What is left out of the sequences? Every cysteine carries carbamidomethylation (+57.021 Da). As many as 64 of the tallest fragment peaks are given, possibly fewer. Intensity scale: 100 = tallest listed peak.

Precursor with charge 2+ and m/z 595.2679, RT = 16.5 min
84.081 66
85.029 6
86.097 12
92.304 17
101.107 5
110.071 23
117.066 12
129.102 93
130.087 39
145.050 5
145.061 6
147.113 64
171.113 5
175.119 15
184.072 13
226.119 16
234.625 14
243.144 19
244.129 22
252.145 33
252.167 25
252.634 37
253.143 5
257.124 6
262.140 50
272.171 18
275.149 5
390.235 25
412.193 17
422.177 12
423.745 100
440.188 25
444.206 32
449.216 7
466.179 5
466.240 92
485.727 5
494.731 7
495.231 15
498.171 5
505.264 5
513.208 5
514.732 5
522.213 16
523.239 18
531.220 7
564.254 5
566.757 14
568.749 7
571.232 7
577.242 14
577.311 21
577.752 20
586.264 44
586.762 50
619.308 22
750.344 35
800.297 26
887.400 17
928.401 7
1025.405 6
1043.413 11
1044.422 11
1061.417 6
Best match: GSGTHMNDKDK
Estimated confidence: almost certain, 99%
Other candidates: -
Modified residues: none | Error: +1.6 ppm | Matched intensity: 60% | Cleavages seen: 10 of 10 | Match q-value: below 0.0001 | Organism: Mus musculus | Neutral mass: 1188.521 Da | Order not shown by the fragments: none
Ion assignments: 84.081 [imm. K-NH3]; 101.107 [imm. K]; 110.071 [imm. H]; 117.066 [a2]; 129.102 [y1-H2O]; 130.087 [y1-NH3]; 145.061 [b2]; 147.113 [y1]; 184.072 [b3-H2O]; 244.129 [y2-H2O]; 262.140 [y2]; 390.235 [y3]; 412.193 [a5]; 422.177 [b5-H2O]; 440.188 [b5]; 444.206 [y7 2+]; 485.727 [y8-H2O 2+]; 494.731 [y8 2+]; 505.264 [y4]; 513.208 [b10-H2O 2+]; 514.732 [y9-NH3 2+]; 522.213 [b10 2+]; 523.239 [y9 2+]; 566.757 [y10 2+]; 571.232 [b6]; 586.264 [precursor-H2O 2+]; 586.762 [precursor-NH3 2+]; 619.308 [y5]; 750.344 [y6]; 800.297 [b8]; 887.400 [y7]; 928.401 [b9]; 1025.405 [b10-H2O]; 1043.413 [b10]; 1044.422 [b10 13C]

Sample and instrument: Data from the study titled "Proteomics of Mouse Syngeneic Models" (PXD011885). Material from Mus musculus was analysed. Lysis in 100 mM sodium carbonate; 20,000 g pellet as membrane fraction solubilised in RIPA; FASP digestion with trypsin/LysC; nano-LC C18 EASY-Spray column on Q Exactive, label-free (LFQ). Recorded for this sample: strain: MC38; tumor type: colorectal cancer; extract: membrane-enriched fraction. The peptides result from digestion with trypsin. The instrument was Q Exactive, and the fragmentation method was HCD.